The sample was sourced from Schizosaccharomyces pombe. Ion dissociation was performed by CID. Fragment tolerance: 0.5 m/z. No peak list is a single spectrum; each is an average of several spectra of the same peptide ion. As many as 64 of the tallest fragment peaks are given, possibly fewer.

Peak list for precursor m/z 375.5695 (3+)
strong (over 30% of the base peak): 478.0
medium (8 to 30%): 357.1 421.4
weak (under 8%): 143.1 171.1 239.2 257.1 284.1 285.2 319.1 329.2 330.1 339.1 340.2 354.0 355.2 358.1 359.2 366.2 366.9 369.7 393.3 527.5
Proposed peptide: AVLGVILFHR
Estimated confidence: probable
PTMs: none | Chemical formula: C54H89N15O11 | Calculated mass: 1123.6866 Da | Matched intensity: 71% | Bonds covered: 2 of 9 | Protein: Autophagy-related protein 101 (atg101, O13978) | Taxon: Schizosaccharomyces pombe | Order not shown by the fragments: A1-V2, G4-R10
Peak assignments:
143.1,a2
171.1,b2
421.4,y7^2+
478.0,y8^2+